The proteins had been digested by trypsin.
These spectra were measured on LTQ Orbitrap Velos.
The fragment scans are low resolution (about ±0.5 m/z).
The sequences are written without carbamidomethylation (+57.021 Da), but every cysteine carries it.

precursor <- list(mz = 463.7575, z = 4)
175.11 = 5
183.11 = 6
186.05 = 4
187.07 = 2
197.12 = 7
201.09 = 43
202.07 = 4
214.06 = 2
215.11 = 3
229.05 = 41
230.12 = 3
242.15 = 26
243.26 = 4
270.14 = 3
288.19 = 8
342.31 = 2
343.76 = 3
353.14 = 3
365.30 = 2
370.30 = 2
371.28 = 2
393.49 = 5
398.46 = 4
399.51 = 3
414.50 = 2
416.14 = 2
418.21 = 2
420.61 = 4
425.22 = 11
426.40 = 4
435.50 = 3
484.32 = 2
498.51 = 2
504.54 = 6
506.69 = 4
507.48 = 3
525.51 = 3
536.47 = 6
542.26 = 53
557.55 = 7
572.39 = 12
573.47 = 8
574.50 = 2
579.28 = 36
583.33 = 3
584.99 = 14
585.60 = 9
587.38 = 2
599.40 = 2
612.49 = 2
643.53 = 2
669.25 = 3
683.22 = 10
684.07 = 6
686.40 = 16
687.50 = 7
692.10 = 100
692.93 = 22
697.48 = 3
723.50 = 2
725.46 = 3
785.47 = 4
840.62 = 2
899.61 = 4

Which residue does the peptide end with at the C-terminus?
Arginine (R).

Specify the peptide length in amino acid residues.
A total of 16 residues.

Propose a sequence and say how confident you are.
- VELKPGDTLNVNFHLR: 0.99

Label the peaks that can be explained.
y1 (175.11), y2 (288.19), y3 (425.22), y4 (572.39), y5 (686.40), y6 (785.47), y12 2+ (692.10), y14 3+ (542.26), y15 3+ (584.99), b2 (229.05), b3 (342.31), y2-H2O (270.14), a2 (201.09), y12-H2O 2+ or y12-NH3 2+ (683.22), y3 M+1 (426.40), y5 M+1 (687.50)

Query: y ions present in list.
y1, y2, y3, y4, y5, y6, y12, y14 and y15.

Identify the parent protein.
Uncharacterized protein (LOC114114921, A0AC11BZ43), residues 462 to 477.